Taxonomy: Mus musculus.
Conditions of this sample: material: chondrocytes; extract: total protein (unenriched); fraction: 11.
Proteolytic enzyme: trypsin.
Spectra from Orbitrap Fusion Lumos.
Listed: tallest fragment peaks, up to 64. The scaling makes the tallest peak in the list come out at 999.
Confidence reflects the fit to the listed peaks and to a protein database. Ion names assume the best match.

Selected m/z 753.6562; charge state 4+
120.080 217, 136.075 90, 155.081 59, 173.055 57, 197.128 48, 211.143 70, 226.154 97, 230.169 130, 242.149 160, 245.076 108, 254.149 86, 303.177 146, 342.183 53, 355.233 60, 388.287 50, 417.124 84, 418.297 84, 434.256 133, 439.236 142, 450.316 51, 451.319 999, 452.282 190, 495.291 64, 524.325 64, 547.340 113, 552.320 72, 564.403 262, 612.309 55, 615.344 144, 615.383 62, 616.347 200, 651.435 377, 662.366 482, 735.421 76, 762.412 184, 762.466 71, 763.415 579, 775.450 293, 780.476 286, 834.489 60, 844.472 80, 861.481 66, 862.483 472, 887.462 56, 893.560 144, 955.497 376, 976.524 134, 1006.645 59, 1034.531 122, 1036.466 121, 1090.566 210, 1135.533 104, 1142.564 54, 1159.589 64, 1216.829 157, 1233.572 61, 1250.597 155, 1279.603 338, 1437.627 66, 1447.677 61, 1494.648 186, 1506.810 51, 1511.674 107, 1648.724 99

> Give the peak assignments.
155.08 = internal-GP | 242.15 = internal-LQ | 254.15 = internal-PGV | 355.23 = internal-LQL | 434.26 = b1 | 451.32 = y1 | 495.29 = internal-PGVLQ | 547.34 = b2 | 564.40 = y2 | 651.44 = y3 | 662.37 = b3 | 762.47 = y4-H2O | 775.45 = b4 | 780.48 = y4 | 834.49 = a5 | 844.47 = b5-H2O | 862.48 = b5 | 893.56 = y5 | 976.52 = b6 | 1006.65 = y6 | 1090.57 = b7 | 1233.57 = b8-NH3 | 1250.60 = b8 | 1437.63 = b10-NH3 | 1447.68 = b11-CH4SO | 1494.65 = b11-NH3 | 1511.67 = b11 | 1648.72 = b13-NH3

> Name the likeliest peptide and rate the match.
(+304.21)-ELDLSNNC(+57.02)M(+15.99)GGPGVLQLLESLK(+304.21) [secure]

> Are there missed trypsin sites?
None were missed.